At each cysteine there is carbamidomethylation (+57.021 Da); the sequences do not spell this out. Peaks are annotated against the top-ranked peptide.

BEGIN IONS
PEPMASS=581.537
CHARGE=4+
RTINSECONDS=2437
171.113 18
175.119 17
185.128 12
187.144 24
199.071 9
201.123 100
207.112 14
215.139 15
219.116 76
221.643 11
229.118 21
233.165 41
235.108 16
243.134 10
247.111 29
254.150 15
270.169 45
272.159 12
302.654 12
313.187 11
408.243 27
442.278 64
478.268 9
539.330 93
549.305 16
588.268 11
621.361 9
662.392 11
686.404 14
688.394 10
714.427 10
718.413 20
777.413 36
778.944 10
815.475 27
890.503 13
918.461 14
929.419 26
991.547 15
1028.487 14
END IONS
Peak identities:
ion	m/z
y(1) +R	175.12
y(4) +PLG	442.28
y(4)^2+	221.64
y(5) +P	539.33
y(5)^2+	270.17
y(6) +F	686.40
b(2) +M(ox)V	247.11
b(10)^2+	588.27
a(2)	219.12
LG internal	171.11
VE-28 internal	201.12
FS-28 internal	207.11
VE internal	229.12
FS internal	235.11
PSK internal	313.19
Hits:
1) M(ox)VPSKPMCVEVFSEFPPLGR - 75%
2) MVPSKPM(ox)CVEVFSEFPPLGR - 15%

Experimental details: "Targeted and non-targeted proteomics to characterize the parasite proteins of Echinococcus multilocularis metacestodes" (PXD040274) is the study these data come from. Sample: Echinococcus multilocularis. Recorded for this sample: material: metacestode vesicle tissue; method: nanoLC C18, Q Exactive, data-dependent label-free. Proteins were proteolysed with trypsin. Fragmentation type: HCD.